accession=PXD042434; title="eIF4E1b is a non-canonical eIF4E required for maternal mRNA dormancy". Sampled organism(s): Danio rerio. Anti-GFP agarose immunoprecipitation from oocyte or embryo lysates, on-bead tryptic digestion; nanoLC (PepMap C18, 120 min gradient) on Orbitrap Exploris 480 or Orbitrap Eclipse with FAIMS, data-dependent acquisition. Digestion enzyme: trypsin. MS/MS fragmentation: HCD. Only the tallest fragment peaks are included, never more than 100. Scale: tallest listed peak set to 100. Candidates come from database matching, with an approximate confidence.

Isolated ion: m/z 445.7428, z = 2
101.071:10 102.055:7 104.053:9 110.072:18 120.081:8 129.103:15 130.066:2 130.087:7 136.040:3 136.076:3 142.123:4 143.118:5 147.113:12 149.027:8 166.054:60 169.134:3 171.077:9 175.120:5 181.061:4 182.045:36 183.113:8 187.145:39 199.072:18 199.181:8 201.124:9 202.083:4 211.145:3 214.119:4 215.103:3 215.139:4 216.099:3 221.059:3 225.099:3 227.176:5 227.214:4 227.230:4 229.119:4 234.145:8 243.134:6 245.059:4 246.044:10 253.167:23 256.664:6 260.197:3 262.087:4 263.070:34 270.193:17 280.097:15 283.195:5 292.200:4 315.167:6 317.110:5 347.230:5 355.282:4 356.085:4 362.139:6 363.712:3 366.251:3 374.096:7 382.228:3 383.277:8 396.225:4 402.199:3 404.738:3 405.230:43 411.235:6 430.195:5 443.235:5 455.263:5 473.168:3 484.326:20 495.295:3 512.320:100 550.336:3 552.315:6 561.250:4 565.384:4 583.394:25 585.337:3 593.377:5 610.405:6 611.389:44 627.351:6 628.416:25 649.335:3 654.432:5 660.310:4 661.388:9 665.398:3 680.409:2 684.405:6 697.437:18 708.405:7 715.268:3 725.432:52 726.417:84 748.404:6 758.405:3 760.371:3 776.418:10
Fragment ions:
166.054	y1+ +M(ox)
280.097	y2+ +N
270.193	b2+ +LR
383.277	b3+ +L
512.320	b4+ +E
256.664	b4++
611.389	b5+ +V
725.432	b6+ +N
216.099	y2-CH4SO+
262.087	y2-H2O+
263.070	y2-NH3+
315.167	y3-CH4SO+
362.139	y3-NH3+
760.371	y6-NH3+
253.167	b2-NH3+
366.251	b3-NH3+
495.295	b4-NH3+
593.377	b5-H2O+
708.405	b6-NH3+
355.282	a3+
484.326	a4+
583.394	a5+
697.437	a6+
102.055	E immonium
104.053	M immonium
Likeliest peptide: LRLEVNM(ox) (confidence 98%)
PTMs: oxidation on M7
Precursor mass error: +2.1 ppm
Cleavages seen: 5 of 6
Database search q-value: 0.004
Observed mass: 889.471 Da